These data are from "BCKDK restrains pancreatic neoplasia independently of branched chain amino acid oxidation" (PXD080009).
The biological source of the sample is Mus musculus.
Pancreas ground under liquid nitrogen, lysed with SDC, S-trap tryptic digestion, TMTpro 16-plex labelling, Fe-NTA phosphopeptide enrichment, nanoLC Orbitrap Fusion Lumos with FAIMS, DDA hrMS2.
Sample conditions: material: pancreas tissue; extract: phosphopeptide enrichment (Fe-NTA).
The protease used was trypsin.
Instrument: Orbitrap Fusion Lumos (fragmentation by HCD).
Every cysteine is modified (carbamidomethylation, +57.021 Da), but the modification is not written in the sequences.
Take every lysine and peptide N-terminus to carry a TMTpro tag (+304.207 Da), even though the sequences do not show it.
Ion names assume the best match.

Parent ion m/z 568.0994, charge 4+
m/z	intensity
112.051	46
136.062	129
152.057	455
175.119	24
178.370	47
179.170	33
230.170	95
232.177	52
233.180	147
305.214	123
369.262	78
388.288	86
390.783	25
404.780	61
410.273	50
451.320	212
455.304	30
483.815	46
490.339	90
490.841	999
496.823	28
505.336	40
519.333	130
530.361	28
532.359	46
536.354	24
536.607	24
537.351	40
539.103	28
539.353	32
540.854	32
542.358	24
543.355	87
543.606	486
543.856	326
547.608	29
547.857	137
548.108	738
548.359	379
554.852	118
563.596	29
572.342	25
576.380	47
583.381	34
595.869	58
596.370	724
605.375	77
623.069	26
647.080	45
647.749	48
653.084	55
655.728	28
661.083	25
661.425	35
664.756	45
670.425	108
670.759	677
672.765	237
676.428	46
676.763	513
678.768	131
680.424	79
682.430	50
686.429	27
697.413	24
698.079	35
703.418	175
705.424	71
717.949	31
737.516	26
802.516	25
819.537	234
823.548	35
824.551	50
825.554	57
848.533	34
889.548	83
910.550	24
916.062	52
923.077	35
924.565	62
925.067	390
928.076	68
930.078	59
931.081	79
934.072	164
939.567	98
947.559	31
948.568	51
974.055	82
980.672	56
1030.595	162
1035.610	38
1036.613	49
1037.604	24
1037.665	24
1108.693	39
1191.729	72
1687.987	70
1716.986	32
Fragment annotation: y1 451.320 | y3 980.672 | y3 2+ 490.841 | b1 737.516 | b1 2+ 369.262 | b2 2+ 404.780 | b3 2+ 455.304 | b4 2+ 483.815 | b5 1037.665 | b5 2+ 519.333 | b6 1108.693 | b6 2+ 554.852 | y4-H3PO4 2+ 532.359 | y4-H2O 2+ 572.342 | y8-H3PO4 2+ 682.430 | y9-H3PO4 2+ 717.949 | b7-H3PO4 1191.729 | b7-H3PO4 2+ 596.370 | prec-H3PO4 4+ 543.606 | prec-H2O 4+ 563.596 | intact tag 305.214 | prec-H3PO4 4+ 13C 543.856
ID: KATGAAT[+79.9663]PKK - firm, 99%
Modifications: phosphorylation on T7; Molecular formula: C74[13C]28H178N17[15N]8O28P; Monoisotopic mass: 2268.3713 Da